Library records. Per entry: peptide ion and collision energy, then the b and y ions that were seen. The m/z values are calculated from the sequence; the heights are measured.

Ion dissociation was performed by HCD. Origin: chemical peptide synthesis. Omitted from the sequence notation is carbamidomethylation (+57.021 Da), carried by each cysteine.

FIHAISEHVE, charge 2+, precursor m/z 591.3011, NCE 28
148.06	48	y1
247.13	14	y2
261.16	9	b2
384.19	8	y3
398.22	36	b3
461.22	100	y8++
468.24	38	b8++
469.26	26	b4
517.77	18	y9++
582.34	12	b5
600.26	17	y5
713.35	16	y6
784.38	29	y7
798.41	9	b7
921.44	18	y8
935.47	9	b8

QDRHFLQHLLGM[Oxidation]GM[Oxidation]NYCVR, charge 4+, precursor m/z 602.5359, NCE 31
175.12	30	y1
269.13	4	b4++
274.19	24	y2
299.14	7	y4++
342.66	12	b5++
354.85	2	b8+++
356.17	1	y5++
392.54	6	b9+++
399.21	6	b6++
400.19	4	b3
429.68	5	y6++
430.24	4	b10+++
434.22	82	y3
449.24	29	b11+++
463.24	15	b7++
498.25	30	b12+++
517.26	31	b13+++
531.77	76	b8++
537.25	12	b4
566.27	23	b14+++
588.31	47	b9++
597.28	64	y4
604.29	3	b15+++
644.85	26	b10++
673.36	47	b11++
684.32	6	b5
711.32	100	y5
746.88	16	b12++
775.39	75	b13++
797.41	11	b6
848.91	5	b14++
905.93	7	b15++
915.38	7	y7
925.46	20	b7
1062.52	3	b8
1175.61	2	b9

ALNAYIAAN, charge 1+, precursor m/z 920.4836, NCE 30
133.06	6	y1
185.13	17	b2
204.10	9	y2
275.14	7	y3
299.17	80	b3
370.21	100	b4
388.22	5	y4
533.27	73	b5
646.36	20	b6
717.39	12	b7

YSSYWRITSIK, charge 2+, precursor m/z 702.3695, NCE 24
147.11	96	y1
251.10	30	b2
260.20	36	y2
338.13	8	b3
347.23	40	y3
448.28	19	y4
501.20	4	b4
529.26	7	b8++
533.81	14	y8++
561.36	9	y5
572.77	15	b9++
577.32	73	y9++
620.84	58	y10++
629.32	4	b10++
687.28	3	b5
717.46	18	y6
843.38	10	b6
903.54	32	y7
956.46	15	b7
1057.51	21	b8
1066.60	13	y8
1144.54	51	b9
1153.64	26	y9
1240.67	10	y10
1257.63	100	b10

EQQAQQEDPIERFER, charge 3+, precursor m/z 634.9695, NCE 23
175.12	3	y1
258.11	12	b2
304.16	2	y2
386.17	5	b3
457.20	2	b4
473.76	40	y7++
531.27	22	y8++
595.79	39	y9++
659.82	87	y10++
723.85	82	y11++
759.37	100	y12++
823.40	83	y13++
887.43	4	y14++
946.51	3	y7
957.39	1	b8

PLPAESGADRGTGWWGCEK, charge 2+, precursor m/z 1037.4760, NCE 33
147.11	1	y1
211.14	8	b2
276.16	2	y2
436.19	4	y3
493.21	13	y4
679.29	8	y5
783.84	3	y14++
838.39	1	b9
848.36	2	y15++
883.88	1	y16++
922.39	4	y7
932.41	100	y17++
964.42	1	b18++
988.95	8	y18++
1236.56	5	y10
1351.58	1	y11
1395.67	3	b14
1479.64	2	y13
1566.68	3	y14
1581.74	1	b15
1863.81	1	y17

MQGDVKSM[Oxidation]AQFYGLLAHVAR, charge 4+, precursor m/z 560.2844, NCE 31
175.12	18	y1
241.65	26	y4++
246.16	12	y2
260.11	41	b2
277.16	23	y5++
333.71	22	y6++
345.22	24	y3
390.25	11	y7++
418.76	25	y8++
482.28	59	y4
500.29	27	y9++
546.74	5	b10++
553.32	100	y5
569.97	8	y15+++
573.82	19	y10++
602.99	19	y16+++
620.28	4	b11++
637.85	4	y11++
641.34	4	y17+++
660.34	45	y18+++
666.40	65	y6
673.37	8	y12++
703.03	7	y19+++
746.89	6	y13++
779.49	15	y7
790.41	17	y14++
836.51	77	y8
854.45	7	y15++
999.57	32	y9
1146.64	17	y10
1274.70	5	y11

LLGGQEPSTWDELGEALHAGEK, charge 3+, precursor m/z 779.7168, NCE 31
147.11	9	y1
227.18	44	b2
271.14	1	y5++
276.16	3	y2
284.20	9	b3
333.18	24	y3
341.22	3	b4
363.20	3	y7++
404.21	39	y4
427.72	2	y8++
456.23	7	y9++
469.28	7	b5
512.77	6	y10++
541.27	49	y5
577.30	2	y11++
598.32	18	b6
634.81	5	y12++
654.36	23	y6
725.39	34	y7
727.85	6	y13++
778.37	7	y14++
782.40	3	b8
821.89	6	y15++
854.44	17	y8
870.42	81	y16++
883.45	7	b9
911.46	100	y9
934.94	8	y17++
998.97	2	y18++
1024.54	28	y10
1027.48	3	y19++
1055.99	21	y20++
1069.53	3	b10
1112.53	3	y21++
1153.58	24	y11
1184.56	5	b11
1268.61	30	y12
1313.60	4	b12
1454.69	17	y13
1555.74	7	y14
1642.77	5	y15
1739.82	15	y16